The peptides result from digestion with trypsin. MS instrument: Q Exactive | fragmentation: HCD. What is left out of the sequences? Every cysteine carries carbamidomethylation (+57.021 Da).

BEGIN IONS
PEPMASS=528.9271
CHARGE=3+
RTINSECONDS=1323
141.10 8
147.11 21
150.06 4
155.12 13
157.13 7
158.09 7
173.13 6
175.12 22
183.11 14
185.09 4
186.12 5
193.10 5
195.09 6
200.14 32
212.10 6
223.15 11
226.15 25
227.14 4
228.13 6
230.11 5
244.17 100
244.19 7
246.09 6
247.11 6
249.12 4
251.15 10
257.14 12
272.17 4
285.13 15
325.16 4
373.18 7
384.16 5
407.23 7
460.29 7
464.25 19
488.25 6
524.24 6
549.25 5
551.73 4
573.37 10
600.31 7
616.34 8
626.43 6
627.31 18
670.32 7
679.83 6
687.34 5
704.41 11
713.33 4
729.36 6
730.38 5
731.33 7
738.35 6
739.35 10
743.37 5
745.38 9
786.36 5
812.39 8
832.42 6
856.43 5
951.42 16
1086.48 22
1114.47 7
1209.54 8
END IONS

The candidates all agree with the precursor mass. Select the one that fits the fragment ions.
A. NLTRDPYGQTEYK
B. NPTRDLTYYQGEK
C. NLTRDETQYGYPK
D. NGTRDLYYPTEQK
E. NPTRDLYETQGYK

NLTRDETQYGYPK, labeled C.

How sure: firm
Interpreted peaks: {"147.11": "y1", "244.17": "y2", "407.23": "y3", "464.25": "y4", "627.31": "y5", "856.43": "y7", "228.13": "b2", "600.31": "b5", "729.36": "b6", "226.15": "y2-H2O", "227.14": "y2-NH3", "738.35": "y6-NH3", "670.32": "y11-H2O 2+", "812.39": "b7-H2O", "200.14": "a2", "373.18": "internal-TRD", "384.16": "internal-YGY"}